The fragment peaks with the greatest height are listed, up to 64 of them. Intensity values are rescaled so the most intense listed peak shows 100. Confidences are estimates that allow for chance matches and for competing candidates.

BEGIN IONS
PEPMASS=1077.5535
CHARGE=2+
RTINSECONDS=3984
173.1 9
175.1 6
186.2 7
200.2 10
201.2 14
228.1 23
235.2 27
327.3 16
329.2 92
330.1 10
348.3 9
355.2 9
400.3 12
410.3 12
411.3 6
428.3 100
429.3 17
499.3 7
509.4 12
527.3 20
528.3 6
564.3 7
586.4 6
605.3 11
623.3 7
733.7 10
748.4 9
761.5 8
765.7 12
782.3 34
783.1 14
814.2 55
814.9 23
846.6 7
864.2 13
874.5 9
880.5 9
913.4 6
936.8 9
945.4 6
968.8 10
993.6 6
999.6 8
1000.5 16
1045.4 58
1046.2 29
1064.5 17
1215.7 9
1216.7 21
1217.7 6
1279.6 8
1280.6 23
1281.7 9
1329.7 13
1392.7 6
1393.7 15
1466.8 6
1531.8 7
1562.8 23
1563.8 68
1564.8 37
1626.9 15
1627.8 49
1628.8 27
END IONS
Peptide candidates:
#1 TVQVVPHITDAIQEW[Oxidation]VM[Oxidation]R: 0.75
Matched peaks:
y1: 175.1
y4: 623.3
y6: 880.5
y7: 993.6
y8: 1064.5
y10: 1280.6
y11: 1393.7
y13: 1627.8
y13^2: 814.2
y14^2: 864.2
y15^2: 913.4
b2: 201.2
b3: 329.2
b4: 428.3
b5: 527.3
b7: 761.5
b8: 874.5
b14: 1531.8
y4-H2O: 605.3
b4-H2O: 410.3
b5-H2O: 509.4
a2: 173.1
a4: 400.3
a5: 499.3
a8: 846.6
b4+i: 429.3
b5+i: 528.3
y10+i: 1281.7
y13+i: 1628.8

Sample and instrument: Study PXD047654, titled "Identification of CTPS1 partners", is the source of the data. Material from Homo sapiens was analysed. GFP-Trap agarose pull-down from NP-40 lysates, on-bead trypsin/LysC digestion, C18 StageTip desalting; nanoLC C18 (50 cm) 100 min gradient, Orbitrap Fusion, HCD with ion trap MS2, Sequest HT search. Conditions of this sample: strain: HEK293T; material: cells; extract: GFP-Trap immunoprecipitate, on-bead tryptic digest. The protease used was trypsin. Data were collected with HCD fragmentation on Orbitrap Fusion. Low-resolution MS/MS; allow 0.5 m/z on fragment masses.